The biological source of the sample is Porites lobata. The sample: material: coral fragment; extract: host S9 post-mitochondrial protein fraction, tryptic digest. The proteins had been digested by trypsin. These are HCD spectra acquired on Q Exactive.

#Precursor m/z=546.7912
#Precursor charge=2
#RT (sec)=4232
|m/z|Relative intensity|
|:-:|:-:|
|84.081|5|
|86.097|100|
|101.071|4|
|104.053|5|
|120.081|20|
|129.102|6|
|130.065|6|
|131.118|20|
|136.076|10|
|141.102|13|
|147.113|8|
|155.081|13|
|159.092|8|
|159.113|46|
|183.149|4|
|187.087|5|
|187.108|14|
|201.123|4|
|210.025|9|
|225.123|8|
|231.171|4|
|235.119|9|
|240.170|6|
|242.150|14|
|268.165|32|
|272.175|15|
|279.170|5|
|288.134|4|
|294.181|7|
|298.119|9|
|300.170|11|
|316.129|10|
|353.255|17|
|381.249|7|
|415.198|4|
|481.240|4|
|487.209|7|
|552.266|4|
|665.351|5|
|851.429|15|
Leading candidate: LQWLEEFK (firm)
Mods: none | Calculated mass: 1091.5651 Da | Mass error: +2.5 ppm | Explained intensity: 42% | Cleavages seen: 5 of 7 | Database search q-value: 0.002 | Taxon: Porites lobata | Cleavage: one end was not made by the enzyme
Fragment assignments: imm. L/I (86.097), imm. F (120.081), y6 (851.429), b2 (242.150), y1 (147.113), b2-17 (225.123), imm. W (159.092), y2 (294.181), y1-18 (129.102), y5 (665.351), imm. K-17 (84.081), y4 (552.266), y7-18^2 (481.240), imm. Q (101.071)